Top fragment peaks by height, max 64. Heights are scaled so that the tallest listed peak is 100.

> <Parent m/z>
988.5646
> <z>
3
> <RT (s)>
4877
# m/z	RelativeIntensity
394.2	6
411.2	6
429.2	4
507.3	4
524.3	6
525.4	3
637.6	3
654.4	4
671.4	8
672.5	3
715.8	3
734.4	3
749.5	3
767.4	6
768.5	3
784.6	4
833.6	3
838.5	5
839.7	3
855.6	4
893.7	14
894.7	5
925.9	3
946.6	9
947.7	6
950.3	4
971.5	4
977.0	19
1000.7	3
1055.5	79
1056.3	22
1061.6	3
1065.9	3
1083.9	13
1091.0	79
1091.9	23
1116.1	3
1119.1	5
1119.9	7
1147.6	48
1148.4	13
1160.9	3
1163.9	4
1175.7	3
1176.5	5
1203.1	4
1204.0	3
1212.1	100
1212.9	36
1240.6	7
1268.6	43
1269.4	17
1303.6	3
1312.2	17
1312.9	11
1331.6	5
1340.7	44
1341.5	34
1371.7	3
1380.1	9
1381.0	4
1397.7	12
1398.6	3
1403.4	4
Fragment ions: 734.4 -> y7, 833.6 -> y8, 946.6 -> y9, 1061.6 -> y10, 950.3 -> y18^2, 1055.5 -> y20^2, 1091.0 -> y21^2, 1147.6 -> y22^2, 1212.1 -> y23^2, 1268.6 -> y24^2, 1312.2 -> y25^2, 1340.7 -> y26^2, 1397.7 -> y27^2, 429.2 -> b4, 671.4 -> b6, 784.6 -> b7, 855.6 -> b8, 411.2 -> b4-H2O, 524.3 -> b5-H2O, 767.4 -> b7-NH3, 838.5 -> b8-NH3, 893.7 -> y17^2 or b17-H2O^2, 672.5 -> b6 M+1, 768.5 -> b7-NH3 M+1, 839.7 -> b8-NH3 M+1, 947.7 -> y9 M+1
Candidate: [+57.0215]-LNGSIELAPLIGLADRIVDIVSTGQTLK
Confidence: 80%
Competing matches: something else [20%]
Measured neutral mass: 2962.672 Da

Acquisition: The sample is from Bacillus subtilis subsp. subtilis str. 168. Sample conditions: strain: 168 trp+; material: cells (intracellular proteins); extract: Lys-C digest; method: LTQ Orbitrap Elite, CID. The peptide ions were fragmented by CID. Fragment m/z values are accurate only to about 0.5.